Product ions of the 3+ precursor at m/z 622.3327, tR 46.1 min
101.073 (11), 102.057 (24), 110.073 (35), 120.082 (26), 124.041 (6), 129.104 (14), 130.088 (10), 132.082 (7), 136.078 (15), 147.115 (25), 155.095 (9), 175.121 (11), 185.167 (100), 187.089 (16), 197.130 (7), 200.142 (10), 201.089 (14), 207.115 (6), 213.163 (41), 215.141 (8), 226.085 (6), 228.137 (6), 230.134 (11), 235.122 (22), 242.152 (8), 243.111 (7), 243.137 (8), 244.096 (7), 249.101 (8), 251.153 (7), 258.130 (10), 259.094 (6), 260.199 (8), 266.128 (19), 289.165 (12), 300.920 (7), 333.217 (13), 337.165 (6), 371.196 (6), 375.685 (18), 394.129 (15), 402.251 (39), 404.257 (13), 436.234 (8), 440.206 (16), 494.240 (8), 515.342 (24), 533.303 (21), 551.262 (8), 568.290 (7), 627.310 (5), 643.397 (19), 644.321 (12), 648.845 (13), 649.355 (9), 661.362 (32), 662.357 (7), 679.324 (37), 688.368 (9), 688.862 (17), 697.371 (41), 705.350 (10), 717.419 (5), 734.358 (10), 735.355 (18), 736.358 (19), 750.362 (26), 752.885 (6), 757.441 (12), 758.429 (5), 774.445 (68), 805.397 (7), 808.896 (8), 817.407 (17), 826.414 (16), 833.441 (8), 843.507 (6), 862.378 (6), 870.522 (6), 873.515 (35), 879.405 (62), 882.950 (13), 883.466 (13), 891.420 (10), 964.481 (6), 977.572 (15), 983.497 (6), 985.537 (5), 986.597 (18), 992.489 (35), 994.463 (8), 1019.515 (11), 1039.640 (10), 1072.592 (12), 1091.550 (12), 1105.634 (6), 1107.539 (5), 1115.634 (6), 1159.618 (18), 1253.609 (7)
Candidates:
1) HLQDGQAELVLQEASVK (90%)
Mods: none; Precursor mass error: +3.9 ppm; Bonds covered: 13 of 16; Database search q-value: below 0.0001; Precursor neutral mass: 1863.976 Da; Order not fixed by the main ion series: H1-L2, Q3-D4, S15-V16
Annotation:
147.115,y1
333.217,y3
404.257,y4
533.303,y5
661.362,y6
774.445,y7
873.515,y8
986.597,y9
1115.634,y10
251.153,b2
494.240,b4
551.262,b5
679.324,b6
750.362,b7
375.685,b7^2
879.405,b8
440.206,b8^2
992.489,b9
1091.550,b10
129.104,y1-H2O
130.088,y1-NH3
649.355,y12-NH3^2
862.378,b8-NH3
371.196,internal LQE
101.073,imm(Q)
102.057,imm(E)
110.073,imm(H)

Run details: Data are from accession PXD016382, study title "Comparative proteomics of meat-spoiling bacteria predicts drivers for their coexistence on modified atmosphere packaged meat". Sample conditions: material: bacterial cells; medium: meat simulation medium; time: exponential growth phase. The proteins underwent trypsin digestion. Mass spectrometer Q Exactive HF-X, fragmentation HCD.